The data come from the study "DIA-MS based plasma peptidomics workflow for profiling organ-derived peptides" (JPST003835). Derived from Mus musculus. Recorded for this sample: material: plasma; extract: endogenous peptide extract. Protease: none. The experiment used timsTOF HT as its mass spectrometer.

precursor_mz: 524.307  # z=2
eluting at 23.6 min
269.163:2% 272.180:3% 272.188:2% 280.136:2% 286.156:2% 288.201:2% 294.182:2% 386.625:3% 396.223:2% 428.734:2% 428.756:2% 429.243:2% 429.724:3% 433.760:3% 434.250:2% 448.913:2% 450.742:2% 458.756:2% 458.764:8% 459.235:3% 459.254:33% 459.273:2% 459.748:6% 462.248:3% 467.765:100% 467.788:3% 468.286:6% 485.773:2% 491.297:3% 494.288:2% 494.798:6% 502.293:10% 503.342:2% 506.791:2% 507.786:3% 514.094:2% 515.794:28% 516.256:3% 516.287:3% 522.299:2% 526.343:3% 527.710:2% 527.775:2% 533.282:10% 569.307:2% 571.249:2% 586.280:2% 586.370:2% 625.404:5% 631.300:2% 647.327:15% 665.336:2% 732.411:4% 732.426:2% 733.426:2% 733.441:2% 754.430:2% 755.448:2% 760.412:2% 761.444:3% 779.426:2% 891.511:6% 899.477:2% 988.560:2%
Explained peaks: {"y2 +RL": 288.201, "y5 +ANI": 586.370, "y6 +F": 733.441, "y8 +GT": 891.511, "b4": 462.248, "b5 +A": 533.282, "b6 +N": 647.327, "b7 +I": 760.412, "b8^2+ +R": 458.756, "b5-17": 516.256, "b8-17": 899.477, "a4": 434.250, "parent-17^2+": 515.794}
Possible identities: {"RGTFANIRL": "confident, 99%"}
Mods: none
Calculated mass: 1046.5985 Da
Share of listed intensity explained: 22%
From protein: Cytoplasmic aconitate hydratase (Aco1, P28271)
Order not fixed by the main ion series: G2-T3